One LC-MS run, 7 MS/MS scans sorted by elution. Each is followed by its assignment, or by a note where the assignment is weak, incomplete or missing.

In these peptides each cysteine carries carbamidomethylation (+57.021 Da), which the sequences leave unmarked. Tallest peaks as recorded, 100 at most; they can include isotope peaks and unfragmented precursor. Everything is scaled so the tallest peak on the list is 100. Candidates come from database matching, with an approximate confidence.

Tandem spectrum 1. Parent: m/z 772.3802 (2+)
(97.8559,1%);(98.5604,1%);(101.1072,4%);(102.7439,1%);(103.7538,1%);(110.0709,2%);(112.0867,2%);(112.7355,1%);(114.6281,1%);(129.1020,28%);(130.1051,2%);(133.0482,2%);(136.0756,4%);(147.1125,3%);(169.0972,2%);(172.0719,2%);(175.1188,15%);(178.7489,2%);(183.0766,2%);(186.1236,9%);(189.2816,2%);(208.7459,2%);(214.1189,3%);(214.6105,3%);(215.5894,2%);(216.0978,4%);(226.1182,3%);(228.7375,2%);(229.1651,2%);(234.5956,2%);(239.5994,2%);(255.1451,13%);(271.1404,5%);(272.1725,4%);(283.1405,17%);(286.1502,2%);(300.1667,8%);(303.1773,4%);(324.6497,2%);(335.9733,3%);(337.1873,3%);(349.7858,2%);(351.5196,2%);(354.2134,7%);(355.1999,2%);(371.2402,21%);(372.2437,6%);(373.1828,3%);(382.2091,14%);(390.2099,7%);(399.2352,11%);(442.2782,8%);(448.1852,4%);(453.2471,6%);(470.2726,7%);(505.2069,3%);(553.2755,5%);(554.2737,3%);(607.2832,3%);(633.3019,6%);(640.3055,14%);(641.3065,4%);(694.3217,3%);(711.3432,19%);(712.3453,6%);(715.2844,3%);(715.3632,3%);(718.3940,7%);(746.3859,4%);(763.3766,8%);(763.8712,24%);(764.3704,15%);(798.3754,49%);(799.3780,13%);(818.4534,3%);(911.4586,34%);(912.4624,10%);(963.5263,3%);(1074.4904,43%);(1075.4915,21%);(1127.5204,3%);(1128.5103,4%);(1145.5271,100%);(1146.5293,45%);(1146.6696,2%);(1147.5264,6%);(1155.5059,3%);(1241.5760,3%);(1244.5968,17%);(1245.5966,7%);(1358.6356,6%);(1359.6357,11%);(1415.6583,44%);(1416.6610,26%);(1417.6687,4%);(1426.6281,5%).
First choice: KGNVAM[+31.9898]LSASYSQR
Reliability: 90%
Next best: none
Marked peaks: a(1) at 101.11, immonium R-NH3 at 112.09, immonium Y at 136.08, b(2)-NH3 at 169.10, internal GN at 172.07, y(1) at 175.12, b(2) at 186.12, internal NV at 214.12, internal SQ at 216.10, internal GNV at 271.14, a(3) at 272.17, b(3)-NH3 at 283.14, y(2)-NH3 at 286.15, b(3) at 300.17, y(2) at 303.18, a(4) at 371.24, a(4) 13C at 372.24, y(3)-NH3 at 373.18, b(4)-NH3 at 382.21, y(3) at 390.21, b(4) at 399.24, a(5) at 442.28, internal NVAM[+31.9898] at 448.19, b(5)-NH3 at 453.25, b(5) at 470.27, y(4) at 553.28, y(4) 13C at 554.27, b(6) at 633.30, y(5) at 640.31, y(5) 13C at 641.31, y(6)-NH3 at 694.32, y(6) at 711.34, y(6) 13C at 712.35, a(7) at 718.39, b(7) at 746.39, p-H2O++ at 763.38, p-NH3++ at 763.87, p-NH3++ 13C at 764.37, y(7) at 798.38, y(7) 13C at 799.38, y(8) at 911.46, y(8) 13C at 912.46, y(9) at 1074.49, y(9) 13C at 1075.49, y(10)-H2O at 1127.52, y(10) at 1145.53, y(10) 13C at 1146.53, y(10) 13C2 at 1147.53, b(12) at 1241.58, y(11) at 1244.60, y(11) 13C at 1245.60, y(12) at 1358.64, y(12) 13C at 1359.64, y(13) at 1415.66, y(13) 13C at 1416.66, y(13) 13C2 at 1417.67

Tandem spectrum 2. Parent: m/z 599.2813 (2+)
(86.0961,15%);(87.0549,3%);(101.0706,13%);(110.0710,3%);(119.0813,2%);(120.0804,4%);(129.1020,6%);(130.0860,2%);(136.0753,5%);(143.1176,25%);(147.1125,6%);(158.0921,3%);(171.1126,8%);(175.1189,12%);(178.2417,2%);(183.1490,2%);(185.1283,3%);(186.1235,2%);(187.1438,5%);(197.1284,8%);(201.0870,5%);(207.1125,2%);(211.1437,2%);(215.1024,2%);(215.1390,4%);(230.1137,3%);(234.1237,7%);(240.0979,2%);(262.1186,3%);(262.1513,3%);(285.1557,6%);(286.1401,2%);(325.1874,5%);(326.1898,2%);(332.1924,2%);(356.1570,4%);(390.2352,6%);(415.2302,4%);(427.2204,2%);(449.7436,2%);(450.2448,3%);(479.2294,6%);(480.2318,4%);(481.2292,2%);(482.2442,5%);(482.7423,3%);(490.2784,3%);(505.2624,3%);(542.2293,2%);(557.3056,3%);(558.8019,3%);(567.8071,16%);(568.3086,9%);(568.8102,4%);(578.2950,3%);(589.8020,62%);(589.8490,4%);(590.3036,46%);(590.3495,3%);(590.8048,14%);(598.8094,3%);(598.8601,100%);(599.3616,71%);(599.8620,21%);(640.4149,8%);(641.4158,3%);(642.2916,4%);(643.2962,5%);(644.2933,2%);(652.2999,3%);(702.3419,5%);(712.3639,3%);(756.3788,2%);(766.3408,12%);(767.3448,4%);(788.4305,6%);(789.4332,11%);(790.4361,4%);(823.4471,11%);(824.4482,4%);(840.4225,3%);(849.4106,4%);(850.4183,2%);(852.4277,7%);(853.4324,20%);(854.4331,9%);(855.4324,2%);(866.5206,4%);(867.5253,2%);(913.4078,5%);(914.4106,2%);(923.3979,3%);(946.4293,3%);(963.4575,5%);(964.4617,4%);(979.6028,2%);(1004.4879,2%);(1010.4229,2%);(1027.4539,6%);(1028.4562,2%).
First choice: GINFNM[+15.9949]N[+0.9840]SGVK
Reliability: 75%
Next best: GINFN[+0.9840]M[+15.9949]NSGVK, probability 20%
Positional isomers that this scan does not fully resolve.
Marked peaks (top candidate): immonium L/I at 86.10, immonium N at 87.05, immonium F at 120.08, y(1)-H2O at 129.10, y(1)-NH3 at 130.09, a(2) at 143.12, y(1) at 147.11, b(2) at 171.11, b(3) at 285.16, y(4) at 390.24, y(5) at 505.26, y(6) at 652.30, y(7)-CH4SO at 702.34, y(7) at 766.34, y(7) 13C at 767.34, y(8)-CH4SO at 849.41, y(8)-CH4SO 13C at 850.42, y(8) at 913.41, y(8) 13C at 914.41, y(9)-CH4SO at 963.46, y(9)-CH4SO 13C at 964.46, y(9)-NH3 at 1010.42, y(9) at 1027.45, y(9) 13C at 1028.46

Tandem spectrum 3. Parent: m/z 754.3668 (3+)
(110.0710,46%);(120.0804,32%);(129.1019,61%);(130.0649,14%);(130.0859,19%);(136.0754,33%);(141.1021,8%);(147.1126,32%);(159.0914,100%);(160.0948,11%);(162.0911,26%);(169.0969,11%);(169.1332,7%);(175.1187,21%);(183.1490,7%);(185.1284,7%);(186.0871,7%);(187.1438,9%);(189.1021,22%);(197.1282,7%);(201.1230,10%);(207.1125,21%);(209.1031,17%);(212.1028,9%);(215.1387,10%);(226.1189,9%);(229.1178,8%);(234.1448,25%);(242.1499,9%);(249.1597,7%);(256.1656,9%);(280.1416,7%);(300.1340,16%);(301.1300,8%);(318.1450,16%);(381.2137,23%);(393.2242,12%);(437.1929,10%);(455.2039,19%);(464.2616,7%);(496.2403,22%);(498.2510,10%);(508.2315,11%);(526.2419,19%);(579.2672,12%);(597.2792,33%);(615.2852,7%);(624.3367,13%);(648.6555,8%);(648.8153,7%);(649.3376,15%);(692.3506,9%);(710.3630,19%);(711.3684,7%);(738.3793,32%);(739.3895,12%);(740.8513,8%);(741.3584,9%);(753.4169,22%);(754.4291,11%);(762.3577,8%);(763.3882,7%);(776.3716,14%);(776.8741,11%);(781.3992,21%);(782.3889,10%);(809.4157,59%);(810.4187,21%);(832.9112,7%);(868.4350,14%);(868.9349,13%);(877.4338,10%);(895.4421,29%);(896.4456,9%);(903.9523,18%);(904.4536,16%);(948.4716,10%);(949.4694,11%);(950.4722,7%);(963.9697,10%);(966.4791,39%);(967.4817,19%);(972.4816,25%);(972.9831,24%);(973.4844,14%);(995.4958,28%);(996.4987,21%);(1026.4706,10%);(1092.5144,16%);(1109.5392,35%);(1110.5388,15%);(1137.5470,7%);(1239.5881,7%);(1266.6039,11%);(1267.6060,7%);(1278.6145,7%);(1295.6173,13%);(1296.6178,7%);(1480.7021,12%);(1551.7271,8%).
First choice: [+42.0106]-FQHAALAGGAWNWANKDFSK
Reliability: 70%
Next best: none
Marked peaks: immonium H at 110.07, immonium F at 120.08, y(1)-H2O at 129.10, y(1)-NH3 at 130.09, y(1) at 147.11, immonium W at 159.09, immonium W 13C at 160.09, a(1) at 162.09, internal AL at 185.13, internal AN at 186.09, internal HA at 209.10, y(2) at 234.14, internal LAG at 242.15, internal AAL at 256.17, internal HAA at 280.14, b(2)-H2O at 300.13, internal WN at 301.13, b(2) at 318.15, y(3) at 381.21, internal HAAL at 393.22, b(3)-H2O at 437.19, b(3) at 455.20, y(4) at 496.24, y(8)++ at 498.25, b(4)-H2O at 508.23, b(4) at 526.24, b(5)-H2O at 579.27, b(5) at 597.28, y(5) at 624.34, y(18)+++ at 648.66, b(6)-H2O at 692.35, b(6) at 710.36, b(6) 13C at 711.37, y(6) at 738.38, y(6) 13C at 739.39, y(13)++ at 740.85, y(13)++ 13C at 741.36, b(14)++ at 762.36, b(7)-H2O at 763.39, y(14)++ at 776.37, y(14)++ 13C at 776.87, b(7) at 781.40, y(7) at 809.42, y(7) 13C at 810.42, y(15)++ at 832.91, y(16)++ at 868.44, y(16)++ 13C at 868.93, b(9)-H2O at 877.43, b(9) at 895.44, b(9) 13C at 896.45, y(17)++ at 903.95, y(17)++ 13C at 904.45, b(10)-H2O at 948.47, b(10)-H2O 13C at 949.47, b(10)-H2O 13C2 at 950.47, y(18)-NH3++ at 963.97, b(10) at 966.48, b(10) 13C at 967.48, y(18)++ at 972.48, y(18)++ 13C at 972.98, y(18)++ 13C2 at 973.48, y(8) at 995.50, y(8) 13C at 996.50, y(9)-NH3 at 1092.51, y(9) at 1109.54, y(9) 13C at 1110.54, b(12) at 1266.60, b(12) 13C at 1267.61, y(10) at 1295.62, y(10) 13C at 1296.62, y(13) at 1480.70, y(14) at 1551.73

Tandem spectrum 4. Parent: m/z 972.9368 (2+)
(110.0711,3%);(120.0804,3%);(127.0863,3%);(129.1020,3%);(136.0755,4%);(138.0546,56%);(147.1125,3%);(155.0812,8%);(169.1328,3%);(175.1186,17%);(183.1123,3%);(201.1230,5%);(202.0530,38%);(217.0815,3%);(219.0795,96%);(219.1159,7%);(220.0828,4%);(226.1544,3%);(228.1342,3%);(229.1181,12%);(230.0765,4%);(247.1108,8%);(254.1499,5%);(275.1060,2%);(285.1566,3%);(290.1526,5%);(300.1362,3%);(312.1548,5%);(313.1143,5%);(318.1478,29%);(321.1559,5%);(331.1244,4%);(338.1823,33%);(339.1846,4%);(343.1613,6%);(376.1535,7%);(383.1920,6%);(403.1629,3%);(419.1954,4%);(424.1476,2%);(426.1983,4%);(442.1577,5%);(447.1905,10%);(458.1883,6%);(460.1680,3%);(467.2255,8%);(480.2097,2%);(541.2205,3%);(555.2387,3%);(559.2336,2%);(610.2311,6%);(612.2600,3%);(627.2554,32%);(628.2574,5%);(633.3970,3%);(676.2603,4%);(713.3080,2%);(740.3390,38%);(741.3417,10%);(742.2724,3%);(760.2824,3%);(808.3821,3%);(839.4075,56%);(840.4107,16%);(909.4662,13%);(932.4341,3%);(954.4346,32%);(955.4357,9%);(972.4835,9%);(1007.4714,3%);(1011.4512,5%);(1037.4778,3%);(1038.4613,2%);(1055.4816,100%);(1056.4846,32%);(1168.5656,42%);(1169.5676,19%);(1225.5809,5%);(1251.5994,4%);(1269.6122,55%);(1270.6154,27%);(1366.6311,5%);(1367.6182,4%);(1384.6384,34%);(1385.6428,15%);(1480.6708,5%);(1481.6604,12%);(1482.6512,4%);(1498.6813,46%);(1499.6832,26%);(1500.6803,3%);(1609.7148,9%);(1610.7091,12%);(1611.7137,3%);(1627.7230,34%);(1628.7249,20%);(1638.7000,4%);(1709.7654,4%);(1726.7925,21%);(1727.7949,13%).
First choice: no reliable match

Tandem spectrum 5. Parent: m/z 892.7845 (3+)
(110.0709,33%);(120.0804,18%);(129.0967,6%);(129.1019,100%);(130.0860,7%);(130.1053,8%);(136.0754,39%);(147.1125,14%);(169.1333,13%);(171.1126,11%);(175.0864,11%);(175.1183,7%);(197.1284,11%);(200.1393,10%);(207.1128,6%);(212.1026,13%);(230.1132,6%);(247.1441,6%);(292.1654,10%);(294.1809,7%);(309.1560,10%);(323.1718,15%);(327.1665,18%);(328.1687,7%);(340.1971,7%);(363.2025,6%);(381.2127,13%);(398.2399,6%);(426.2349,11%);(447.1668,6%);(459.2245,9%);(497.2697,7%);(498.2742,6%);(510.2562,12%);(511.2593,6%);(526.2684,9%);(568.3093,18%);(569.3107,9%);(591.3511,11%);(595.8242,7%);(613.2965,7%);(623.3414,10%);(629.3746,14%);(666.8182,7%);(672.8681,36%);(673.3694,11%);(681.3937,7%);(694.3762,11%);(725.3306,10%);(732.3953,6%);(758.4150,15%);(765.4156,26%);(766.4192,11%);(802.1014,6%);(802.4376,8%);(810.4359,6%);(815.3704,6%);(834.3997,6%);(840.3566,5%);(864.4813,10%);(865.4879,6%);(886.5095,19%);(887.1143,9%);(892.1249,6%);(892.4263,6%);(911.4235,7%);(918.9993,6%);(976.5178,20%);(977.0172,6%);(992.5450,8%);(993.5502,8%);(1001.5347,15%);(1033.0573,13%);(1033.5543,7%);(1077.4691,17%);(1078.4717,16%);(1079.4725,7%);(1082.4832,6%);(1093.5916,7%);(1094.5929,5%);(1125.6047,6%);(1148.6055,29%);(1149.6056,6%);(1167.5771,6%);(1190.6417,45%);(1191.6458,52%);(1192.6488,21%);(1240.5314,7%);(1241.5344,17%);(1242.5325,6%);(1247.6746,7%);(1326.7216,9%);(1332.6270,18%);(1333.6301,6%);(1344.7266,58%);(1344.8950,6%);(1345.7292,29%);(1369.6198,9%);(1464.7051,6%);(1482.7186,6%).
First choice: CEPN[-17.0265]KLDELLHPVFDKEALAQAR
Reliability: 70%
Next best: none
Marked peaks: immonium H at 110.07, immonium F at 120.08, y(1) at 175.12, internal PN[-17.0265]K at 323.17, internal PVFD at 459.22, y(6) at 629.37, b(11)++ at 666.82, y(12)++ at 672.87, y(12)++ 13C at 673.37, b(6) at 725.33, y(13)-H2O++ at 732.40, y(7) at 758.42, b(7) at 840.36, y(8) at 886.51, p-NH3+++ at 887.11, y(16)++ at 919.00, y(17)++ at 976.52, y(17)++ 13C at 977.02, y(9) at 1001.53, y(18)++ at 1033.06, y(18)++ 13C at 1033.55, b(9) at 1082.48, y(10) at 1148.61, y(10) 13C at 1149.61, y(11) at 1247.67, y(12)-H2O at 1326.72, b(11) at 1332.63, b(11) 13C at 1333.63, y(12) at 1344.73, y(12) 13C at 1345.73

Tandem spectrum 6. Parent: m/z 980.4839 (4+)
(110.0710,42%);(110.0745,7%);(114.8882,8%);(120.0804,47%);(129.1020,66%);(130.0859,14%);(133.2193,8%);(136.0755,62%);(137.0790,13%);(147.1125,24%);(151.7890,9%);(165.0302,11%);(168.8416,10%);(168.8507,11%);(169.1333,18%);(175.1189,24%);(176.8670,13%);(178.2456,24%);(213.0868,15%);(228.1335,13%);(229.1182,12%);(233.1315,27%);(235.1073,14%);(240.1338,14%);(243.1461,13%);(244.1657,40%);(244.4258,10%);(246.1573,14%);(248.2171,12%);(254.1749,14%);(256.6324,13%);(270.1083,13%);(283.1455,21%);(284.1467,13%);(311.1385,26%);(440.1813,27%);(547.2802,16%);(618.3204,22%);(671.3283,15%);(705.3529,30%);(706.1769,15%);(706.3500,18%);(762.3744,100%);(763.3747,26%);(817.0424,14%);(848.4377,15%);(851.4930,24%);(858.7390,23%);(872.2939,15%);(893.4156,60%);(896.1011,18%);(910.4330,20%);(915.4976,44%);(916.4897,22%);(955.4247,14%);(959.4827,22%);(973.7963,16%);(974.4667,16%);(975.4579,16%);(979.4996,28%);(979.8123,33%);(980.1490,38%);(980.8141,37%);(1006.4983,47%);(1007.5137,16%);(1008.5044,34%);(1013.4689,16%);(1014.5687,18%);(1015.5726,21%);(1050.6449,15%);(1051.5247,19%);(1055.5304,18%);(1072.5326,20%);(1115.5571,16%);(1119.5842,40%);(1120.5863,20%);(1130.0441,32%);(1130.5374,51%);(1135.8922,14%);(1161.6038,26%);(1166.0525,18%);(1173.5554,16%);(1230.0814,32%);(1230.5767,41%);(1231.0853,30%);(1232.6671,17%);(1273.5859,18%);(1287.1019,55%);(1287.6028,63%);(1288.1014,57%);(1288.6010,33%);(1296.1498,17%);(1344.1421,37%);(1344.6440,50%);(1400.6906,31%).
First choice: IKDITGREYHLFSYYGAEDAEN[+0.9840]IIILMGSATEAAR
Reliability: 35%
Next best: none
Marked peaks: immonium H at 110.07, immonium F at 120.08, immonium Y at 136.08, immonium Y 13C at 137.08, y(1) at 175.12, y(2) at 246.16, y(5) at 547.28, y(6) at 618.32, y(7) at 705.35, y(7) 13C at 706.35, y(8) at 762.37, y(8) 13C at 763.37, b(22)+++ at 858.74, y(9) at 893.42, y(10) at 1006.50, b(18)++ at 1072.53, y(11) at 1119.58, y(11) 13C at 1120.59, b(19)++ at 1130.04, b(19)++ 13C at 1130.54, b(21)++ at 1230.08, b(21)++ 13C at 1230.58, b(21)++ 13C2 at 1231.09, y(12) at 1232.67, b(23)++ at 1344.14, b(23)++ 13C at 1344.64, b(24)++ at 1400.69

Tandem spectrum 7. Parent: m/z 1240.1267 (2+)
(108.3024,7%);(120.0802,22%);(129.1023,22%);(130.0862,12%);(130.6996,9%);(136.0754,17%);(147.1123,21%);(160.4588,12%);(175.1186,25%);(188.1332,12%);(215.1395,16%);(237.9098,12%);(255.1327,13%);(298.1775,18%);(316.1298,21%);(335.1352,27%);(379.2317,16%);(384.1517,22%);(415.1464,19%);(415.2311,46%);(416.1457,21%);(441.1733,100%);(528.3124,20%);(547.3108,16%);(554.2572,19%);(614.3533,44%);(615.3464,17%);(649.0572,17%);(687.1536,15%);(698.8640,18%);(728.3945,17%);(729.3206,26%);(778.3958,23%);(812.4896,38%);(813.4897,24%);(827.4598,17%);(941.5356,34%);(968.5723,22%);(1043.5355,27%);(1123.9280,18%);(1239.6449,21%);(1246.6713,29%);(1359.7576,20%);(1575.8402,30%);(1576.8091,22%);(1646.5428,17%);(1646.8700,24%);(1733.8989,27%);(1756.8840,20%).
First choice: QGFEGNLSATDILNQIYSLPE[+14.0157]R
Reliability: 40%
Next best: none
Marked peaks: immonium F at 120.08, immonium Y at 136.08, y(1) at 175.12, internal SLP at 298.18, b(3)-NH3 at 316.13, y(3) at 415.23, y(4) at 528.31, y(5) at 615.35, b(7)-NH3 at 729.32, y(6) at 778.40, y(10) at 1246.67, y(11) at 1359.76, y(13) at 1575.84, y(14) at 1646.87, y(15) at 1733.90

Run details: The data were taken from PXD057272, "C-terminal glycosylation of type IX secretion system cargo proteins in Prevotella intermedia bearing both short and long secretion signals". Biological source: Prevotella intermedia ATCC 25611 = DSM 20706. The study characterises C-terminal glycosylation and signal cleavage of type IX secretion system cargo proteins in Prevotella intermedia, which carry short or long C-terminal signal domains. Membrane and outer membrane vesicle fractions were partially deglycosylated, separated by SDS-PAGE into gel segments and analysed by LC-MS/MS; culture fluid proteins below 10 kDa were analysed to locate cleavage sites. The sample: strain: ATCC 25611; medium: brain-heart infusion and tryptic soy broth with hemin, vitamin K and cysteine; time: 24 h growth. The enzyme used for digestion was trypsin. Spectra from Orbitrap Fusion Lumos.